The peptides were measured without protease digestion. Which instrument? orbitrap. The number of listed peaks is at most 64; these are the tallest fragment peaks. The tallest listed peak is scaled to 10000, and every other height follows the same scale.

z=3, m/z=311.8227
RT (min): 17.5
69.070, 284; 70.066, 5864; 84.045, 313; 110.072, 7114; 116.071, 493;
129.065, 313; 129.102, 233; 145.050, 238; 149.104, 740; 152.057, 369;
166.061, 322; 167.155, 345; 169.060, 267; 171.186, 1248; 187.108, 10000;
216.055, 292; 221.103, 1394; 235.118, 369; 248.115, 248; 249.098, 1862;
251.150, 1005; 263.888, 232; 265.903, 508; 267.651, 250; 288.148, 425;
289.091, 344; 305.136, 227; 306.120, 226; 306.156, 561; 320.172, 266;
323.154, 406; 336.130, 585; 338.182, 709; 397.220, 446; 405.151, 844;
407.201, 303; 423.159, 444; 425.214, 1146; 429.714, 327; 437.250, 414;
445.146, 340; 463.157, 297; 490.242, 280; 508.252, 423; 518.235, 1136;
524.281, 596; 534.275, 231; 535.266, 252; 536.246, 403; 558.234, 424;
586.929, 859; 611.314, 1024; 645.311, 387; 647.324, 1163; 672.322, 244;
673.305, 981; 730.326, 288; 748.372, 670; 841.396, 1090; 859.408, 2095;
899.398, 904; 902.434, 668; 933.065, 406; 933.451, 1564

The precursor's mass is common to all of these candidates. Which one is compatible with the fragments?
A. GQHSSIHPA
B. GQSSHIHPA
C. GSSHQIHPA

A, peptide GQHSSIHPA. Per candidate, the matched b and y ions number 5 for A, 3 for B and 2 for C.

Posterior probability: 0.99
Fragment matches: 187.108 y(2)+; 437.250 y(4)+; 524.281 y(5)+; 611.314 y(6)+; 748.372 y(7)+; 306.156 y(3)-H2O+; 859.408 y(8)-NH3+; 429.714 y(8)-H2O++; 169.060 b(2)-NH3+; 305.136 b(3)-H2O+; 306.120 b(3)-NH3+; 730.326 b(7)-NH3+; 933.451 precursor+; 235.118 internal HP; 251.150 internal IH; 320.172 internal SIH-H2O; 338.182 internal SIH; 425.214 internal HSSI; 70.066 imm P; 84.045 imm Q-NH3; 110.072 imm H